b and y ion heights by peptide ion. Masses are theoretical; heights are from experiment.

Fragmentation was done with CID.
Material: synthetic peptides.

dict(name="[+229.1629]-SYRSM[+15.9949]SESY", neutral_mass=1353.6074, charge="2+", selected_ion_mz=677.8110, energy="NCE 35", msms={269.113: (19, "y2+"), 317.202: (7, "b1+"), 362.203: (12, "b4++"), 435.721: (11, "b5++"), 438.182: (1, "y7++"), 479.237: (8, "b6++"), 480.266: (13, "b2+"), 485.188: (5, "y4+"), 519.714: (2, "y8++"), 543.758: (100, "b7++"), 587.274: (75, "b8++"), 632.223: (14, "y5+"), 636.367: (92, "b3+"), 719.255: (1, "y6+"), 723.399: (5, "b4+"), 870.434: (4, "b5+"), 875.356: (5, "y7+"), 1038.420: (8, "y8+"), 1086.509: (7, "b7+")})

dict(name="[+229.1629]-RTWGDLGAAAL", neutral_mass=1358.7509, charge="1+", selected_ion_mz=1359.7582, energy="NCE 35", msms={673.398: (1, "b3+"), 730.420: (4, "b4+"), 845.447: (100, "b5+"), 958.531: (4, "b6+"), 1015.552: (2, "b7+"), 1086.589: (3, "b8+"), 1157.626: (4, "b9+"), 1228.664: (12, "b10+")})

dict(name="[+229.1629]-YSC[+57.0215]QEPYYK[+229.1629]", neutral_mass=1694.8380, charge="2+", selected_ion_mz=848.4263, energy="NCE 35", msms={376.276: (15, "y1+"), 393.234: (13, "b1+"), 480.266: (7, "b2+"), 539.339: (15, "y2+"), 640.296: (8, "b3+"), 702.402: (4, "y3+"), 768.355: (18, "b4+"), 799.455: (100, "y4+"), 897.397: (74, "b5+"), 928.498: (13, "y5+"), 994.450: (4, "b6+"), 1056.556: (7, "y6+"), 1157.513: (12, "b7+"), 1216.587: (9, "y7+"), 1303.619: (26, "y8+"), 1320.577: (17, "b8+")})

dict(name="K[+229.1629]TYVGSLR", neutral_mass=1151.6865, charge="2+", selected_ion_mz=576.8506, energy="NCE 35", msms={175.119: (51, "y1+"), 266.166: (2, "y5++"), 288.203: (17, "y2+"), 375.235: (22, "y3+"), 389.737: (9, "b5++"), 398.222: (8, "y7++"), 432.257: (23, "y4+"), 433.253: (10, "b6++"), 459.313: (34, "b2+"), 489.795: (7, "b7++"), 531.325: (31, "y5+"), 622.376: (51, "b3+"), 694.388: (26, "y6+"), 721.445: (93, "b4+"), 778.466: (45, "b5+"), 795.436: (11, "y7+"), 865.498: (62, "b6+"), 978.582: (100, "b7+")})

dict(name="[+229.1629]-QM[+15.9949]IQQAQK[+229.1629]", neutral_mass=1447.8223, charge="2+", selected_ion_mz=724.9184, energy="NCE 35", msms={358.229: (63, "b1+"), 376.276: (66, "y1+"), 504.334: (75, "y2+"), 505.264: (67, "b2+"), 546.308: (10, "y7++"), 575.371: (85, "y3+"), 618.348: (56, "b3+"), 703.430: (100, "y4+"), 746.407: (23, "b4+"), 831.489: (68, "y5+"), 874.465: (41, "b5+"), 944.573: (48, "y6+"), 945.503: (47, "b6+"), 1073.561: (35, "b7+"), 1091.608: (42, "y7+")})

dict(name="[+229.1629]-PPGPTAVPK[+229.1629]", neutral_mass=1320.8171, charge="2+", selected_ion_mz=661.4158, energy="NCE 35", msms={327.223: (2, "b1+"), 376.276: (9, "y1+"), 424.276: (1, "b2+"), 473.328: (100, "y2+"), 481.297: (10, "b3+"), 498.308: (2, "y8++"), 572.397: (8, "y3+"), 643.434: (9, "y4+"), 679.398: (4, "b5+"), 744.482: (1, "y5+"), 750.435: (25, "b6+"), 841.534: (11, "y6+"), 849.503: (60, "b7+"), 898.556: (7, "y7+"), 995.609: (30, "y8+")})

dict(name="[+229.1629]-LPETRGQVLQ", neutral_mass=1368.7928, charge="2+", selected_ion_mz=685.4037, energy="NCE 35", msms={260.160: (2, "y2+"), 343.254: (40, "b1+"), 413.753: (3, "b5++"), 442.264: (2, "b6++"), 506.293: (4, "b7++"), 514.280: (1, "y9++"), 555.827: (15, "b8++"), 569.350: (24, "b3+"), 612.369: (46, "b9++"), 670.397: (4, "b4+"), 801.458: (29, "y7+"), 826.498: (3, "b5+"), 930.500: (1, "y8+"), 1011.578: (3, "b7+"), 1027.553: (100, "y9+"), 1110.647: (3, "b8+"), 1223.731: (5, "b9+")})

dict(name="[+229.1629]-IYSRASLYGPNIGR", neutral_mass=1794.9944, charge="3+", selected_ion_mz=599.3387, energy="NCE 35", msms={175.119: (3, "y1+"), 230.137: (9, "y4++"), 232.140: (2, "y2+"), 278.664: (3, "y5++"), 343.254: (6, "b1+"), 345.224: (4, "y3+"), 375.229: (13, "b4++"), 388.706: (3, "y7++"), 410.748: (4, "b5++"), 445.248: (4, "y8++"), 454.264: (6, "b6++"), 459.267: (3, "y4+"), 506.318: (6, "b2+"), 510.806: (9, "b7++"), 524.283: (1, "y10++"), 556.320: (18, "y5+"), 592.337: (9, "b8++"), 613.342: (35, "y6+"), 620.848: (24, "b9++"), 645.849: (2, "y12++"), 669.374: (3, "b10++"), 726.396: (73, "b11++"), 727.381: (34, "y13++"), 749.451: (2, "b4+"), 776.405: (29, "y7+"), 782.938: (22, "b12++"), 811.449: (45, "b13++"), 820.488: (100, "b5+"), 889.489: (7, "y8+"), 907.520: (1, "b6+"), 976.521: (4, "y9+"), 1020.604: (1, "b7+"), 1047.558: (7, "y10+"), 1183.667: (2, "b8+")})

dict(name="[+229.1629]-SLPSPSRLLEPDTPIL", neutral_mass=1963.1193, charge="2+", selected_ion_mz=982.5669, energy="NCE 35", msms={317.202: (3, "b1+"), 342.239: (4, "y3+"), 430.286: (9, "b2+"), 443.286: (2, "y4+"), 558.313: (1, "y5+"), 583.843: (2, "y10++"), 590.866: (3, "b9++"), 614.371: (2, "b4+"), 655.366: (30, "y6+"), 703.914: (1, "b11++"), 711.424: (3, "b5+"), 761.427: (100, "b12++"), 767.927: (2, "y14++"), 784.409: (2, "y7+"), 811.951: (12, "b13++"), 824.469: (2, "y15++"), 860.478: (11, "b14++"), 897.493: (1, "y8+"), 917.020: (29, "b15++"), 954.557: (20, "b7+"), 1067.641: (1, "b8+"), 1180.725: (7, "b9+"), 1309.768: (42, "b10+"), 1350.763: (4, "y12+"), 1437.795: (1, "y13+"), 1521.847: (7, "b12+"), 1534.848: (22, "y14+"), 1622.895: (11, "b13+"), 1647.932: (2, "y15+")})

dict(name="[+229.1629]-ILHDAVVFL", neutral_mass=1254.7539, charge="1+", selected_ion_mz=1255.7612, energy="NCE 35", msms={456.338: (6, "b2+"), 593.397: (9, "b3+"), 708.424: (50, "b4+"), 779.461: (36, "b5+"), 800.430: (4, "y7+"), 878.530: (80, "b6+"), 913.514: (3, "y8+"), 977.598: (100, "b7+"), 1124.667: (59, "b8+")})

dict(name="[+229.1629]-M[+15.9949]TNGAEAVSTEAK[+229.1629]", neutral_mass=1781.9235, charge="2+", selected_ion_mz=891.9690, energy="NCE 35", msms={376.276: (25, "y1+"), 447.313: (75, "y2+"), 677.403: (25, "y4+"), 764.435: (100, "y5+"), 849.397: (50, "b6+"), 863.504: (50, "y6+"), 920.435: (25, "b7+"), 934.541: (75, "y7+"), 1019.503: (50, "b8+"), 1063.583: (25, "y8+"), 1191.642: (25, "y10+"), 1406.732: (25, "y12+"), 1407.662: (25, "b12+")})

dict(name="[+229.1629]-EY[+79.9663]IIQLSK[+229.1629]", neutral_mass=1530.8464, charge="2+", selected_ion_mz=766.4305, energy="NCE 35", msms={359.213: (25, "b1+"), 376.276: (47, "y1+"), 463.308: (97, "y2+"), 576.392: (86, "y3+"), 587.328: (2, "y7++"), 602.242: (33, "b2+"), 704.450: (80, "y4+"), 715.327: (54, "b3+"), 817.534: (54, "y5+"), 828.411: (74, "b4+"), 930.619: (23, "y6+"), 956.469: (100, "b5+"), 1069.553: (65, "b6+"), 1156.585: (8, "b7+"), 1173.648: (28, "y7+")})